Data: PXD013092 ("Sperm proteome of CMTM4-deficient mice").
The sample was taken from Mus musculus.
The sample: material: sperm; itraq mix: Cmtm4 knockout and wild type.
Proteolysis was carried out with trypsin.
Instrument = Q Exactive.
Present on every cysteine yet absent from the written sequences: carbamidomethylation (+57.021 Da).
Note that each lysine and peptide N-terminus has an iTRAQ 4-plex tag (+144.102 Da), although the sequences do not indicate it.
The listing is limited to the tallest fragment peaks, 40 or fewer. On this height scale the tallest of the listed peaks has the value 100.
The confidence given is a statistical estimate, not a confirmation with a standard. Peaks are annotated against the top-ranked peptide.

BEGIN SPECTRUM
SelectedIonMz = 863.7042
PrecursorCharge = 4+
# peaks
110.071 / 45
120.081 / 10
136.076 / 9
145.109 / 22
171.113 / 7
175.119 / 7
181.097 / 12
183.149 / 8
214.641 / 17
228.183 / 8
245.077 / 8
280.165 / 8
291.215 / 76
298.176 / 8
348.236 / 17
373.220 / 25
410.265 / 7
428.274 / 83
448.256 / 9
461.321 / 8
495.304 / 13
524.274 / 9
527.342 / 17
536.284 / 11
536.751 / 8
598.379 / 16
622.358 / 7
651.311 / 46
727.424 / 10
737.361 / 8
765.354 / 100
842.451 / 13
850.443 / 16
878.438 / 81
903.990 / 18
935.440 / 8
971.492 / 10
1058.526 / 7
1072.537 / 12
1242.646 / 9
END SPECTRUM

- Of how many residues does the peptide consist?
  A total of 29 residues.

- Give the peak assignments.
  imm H: 110.071
imm F: 120.081
imm Y: 136.076
cleaved tag: 145.109
internal IG: 171.113
y2++: 214.641
internal ED: 245.077
internal PTV-H2O: 280.165
y1: 291.215
internal PTV: 298.176
b2: 373.220
y2-H2O: 410.265
y2: 428.274
y3: 527.342
b3: 536.284
y4: 598.379
b4: 651.311
y5: 727.424
a5: 737.361
b5: 765.354
y6: 842.451
a6: 850.443
b6: 878.438
y16++: 903.990
y7: 971.492
b8-H2O: 1058.526
y8: 1072.537
y10: 1242.646

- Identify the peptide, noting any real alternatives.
  LDYDNIPTVVFSHPPIGTVGLTEDEAVHK - 99%

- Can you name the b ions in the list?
  b2, b3, b4, b5 and b6.

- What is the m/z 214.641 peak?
  m/z 214.641 is assigned as y2++, that is, the last 2 residues (HK), charge 2+.

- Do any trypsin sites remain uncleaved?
  No, none.

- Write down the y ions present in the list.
  y1, y2, y3, y4, y5, y6, y7, y8, y10 and y16.